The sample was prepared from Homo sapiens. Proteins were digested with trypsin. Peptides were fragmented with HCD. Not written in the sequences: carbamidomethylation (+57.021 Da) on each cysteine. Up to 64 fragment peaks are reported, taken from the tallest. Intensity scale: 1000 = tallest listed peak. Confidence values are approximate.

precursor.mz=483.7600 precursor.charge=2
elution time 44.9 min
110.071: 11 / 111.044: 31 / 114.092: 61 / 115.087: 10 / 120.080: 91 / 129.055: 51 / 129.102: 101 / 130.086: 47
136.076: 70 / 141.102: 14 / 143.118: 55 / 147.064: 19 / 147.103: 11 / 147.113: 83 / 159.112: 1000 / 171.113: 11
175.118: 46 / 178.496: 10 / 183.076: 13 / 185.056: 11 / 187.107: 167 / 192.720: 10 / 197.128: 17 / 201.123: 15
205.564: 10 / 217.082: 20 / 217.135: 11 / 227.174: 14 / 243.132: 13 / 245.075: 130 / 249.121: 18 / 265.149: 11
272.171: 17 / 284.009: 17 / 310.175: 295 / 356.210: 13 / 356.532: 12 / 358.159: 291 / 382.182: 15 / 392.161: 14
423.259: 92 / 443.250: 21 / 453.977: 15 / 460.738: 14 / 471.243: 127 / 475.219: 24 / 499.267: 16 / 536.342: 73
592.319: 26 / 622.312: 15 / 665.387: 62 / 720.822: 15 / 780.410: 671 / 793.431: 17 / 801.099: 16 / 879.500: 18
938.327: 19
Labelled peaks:
  147.113 y1 +K
  310.175 y2 +Y
  423.259 y3 +I
  536.342 y4 +L
  665.387 y5 +E
  780.410 y6 +N[Deamidated]
  187.107 b2 +SV
  129.102 y1-H2O
  130.086 y1-NH3
  159.112 a2
  217.082 int. N[Deamidated]E-CO
  227.174 int. LI
  243.132 int. EL
  245.075 int. N[Deamidated]E
  358.159 int. N[Deamidated]EL
  471.243 int. N[Deamidated]ELI
  136.076 imm Y
Shortlist:
  SVN[Deamidated]ELIYK: confident
Mods: deamidation on N3
Theoretical neutral mass: 965.5070 Da
Matched intensity: 79%
Backbone bonds with an ion: 6 of 7
Measured neutral mass: 965.505 Da